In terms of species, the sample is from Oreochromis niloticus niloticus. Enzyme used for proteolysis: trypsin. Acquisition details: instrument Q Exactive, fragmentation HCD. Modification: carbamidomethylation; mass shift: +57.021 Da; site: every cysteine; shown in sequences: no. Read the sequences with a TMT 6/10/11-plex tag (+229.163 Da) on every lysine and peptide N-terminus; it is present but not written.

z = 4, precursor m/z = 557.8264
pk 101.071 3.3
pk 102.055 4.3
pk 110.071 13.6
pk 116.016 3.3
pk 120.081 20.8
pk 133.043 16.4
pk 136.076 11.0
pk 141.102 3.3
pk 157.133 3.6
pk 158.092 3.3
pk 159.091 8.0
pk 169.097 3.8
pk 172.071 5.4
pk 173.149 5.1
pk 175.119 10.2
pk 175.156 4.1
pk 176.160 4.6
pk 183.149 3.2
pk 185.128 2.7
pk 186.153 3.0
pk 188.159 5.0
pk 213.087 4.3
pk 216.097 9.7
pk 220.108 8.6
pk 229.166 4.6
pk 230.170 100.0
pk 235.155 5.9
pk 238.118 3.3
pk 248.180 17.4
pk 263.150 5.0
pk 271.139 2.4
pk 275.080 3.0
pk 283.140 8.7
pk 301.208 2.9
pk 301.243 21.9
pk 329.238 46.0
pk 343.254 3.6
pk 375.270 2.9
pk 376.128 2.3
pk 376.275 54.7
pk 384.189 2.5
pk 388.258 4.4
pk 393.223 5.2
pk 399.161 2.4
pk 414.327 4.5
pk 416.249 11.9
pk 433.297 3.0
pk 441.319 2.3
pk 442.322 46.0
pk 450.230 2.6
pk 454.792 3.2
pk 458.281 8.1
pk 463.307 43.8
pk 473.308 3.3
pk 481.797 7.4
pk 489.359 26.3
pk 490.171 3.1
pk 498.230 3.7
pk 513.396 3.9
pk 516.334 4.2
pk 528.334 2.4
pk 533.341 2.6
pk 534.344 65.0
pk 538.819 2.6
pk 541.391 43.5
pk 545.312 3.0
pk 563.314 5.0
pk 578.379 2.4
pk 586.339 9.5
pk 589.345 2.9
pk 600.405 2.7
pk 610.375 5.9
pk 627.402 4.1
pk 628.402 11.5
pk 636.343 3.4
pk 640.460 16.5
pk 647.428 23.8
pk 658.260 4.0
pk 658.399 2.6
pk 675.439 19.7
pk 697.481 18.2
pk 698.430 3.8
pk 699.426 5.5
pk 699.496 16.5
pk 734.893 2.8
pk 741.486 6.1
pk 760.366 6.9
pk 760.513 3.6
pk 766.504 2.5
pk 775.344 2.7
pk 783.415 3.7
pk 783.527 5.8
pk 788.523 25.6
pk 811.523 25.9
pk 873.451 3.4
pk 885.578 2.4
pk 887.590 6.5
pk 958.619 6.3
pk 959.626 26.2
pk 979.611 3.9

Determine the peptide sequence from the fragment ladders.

The 4+ precursor at m/z 557.8264 corresponds to a neutral mass of 2227.276 Da.

y series | from C-terminus | start H2O + H+ (19.018):
y1 376.275: +357.257 = K(+229.16)
y2 463.307: +87.032 = S
y3 534.344: +71.037 = A
y4 647.428: +113.084 = L/I
y5 760.513: +113.085 = L/I
From the last y ion up to MH+: 1467.77 = unidentified residues

From the N-terminus, the b series, with one proton (1.007) as its origin:
b1 329.238: +328.231 = V with the terminal +229.16
b2 442.322: +113.084 = L/I
b3 541.391: +99.069 = V
b4 640.460: +99.069 = V
b5 697.481: +57.021 = G
b6 811.523: +114.042 = N
b8 979.611: +168.088 = a gap that could be A + P

The complement of y 760.513 lies 489.17 from b 979.611: unidentified residues

Putting the steps together: VLVVGN[gap 168.088][gap 489.17]LLASK. This is not a full sequence. Each L may be isoleucine.

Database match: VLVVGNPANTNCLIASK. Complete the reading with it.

168.088: PA, 168.090 by calculation
489.17: NTNC(+57.02), 489.164 by calculation
Total: 2227.276 Da calculated, 2227.276 Da from the precursor.

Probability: 99%
Annotated peaks: tag ion (230.170); y3+ (534.344); y1+ (376.275); b1+ (329.238); b2+ (442.322); y2+ (463.307); b3+ (541.391); b6+ (811.523); y4+ (647.428); a1+ (301.243); b5+ (697.481); b4+ (640.460); C(cam) immonium (133.043); internal NT (216.097); internal NPA (283.140); a6+ (783.527); internal GN (172.071); a2+ (414.327); y3-H2O+ (516.334); internal PANTNC (658.260); a3+ (513.396); b8+ (979.611); internal PA (169.097); internal PANTN (498.230); internal IA-CO (157.133); y5+ (760.513); internal PA-CO (141.102); internal NTNC (490.171); internal NC (275.080); internal IA (185.128); internal PANT (384.189); internal VGN (271.139); internal TNC (376.128)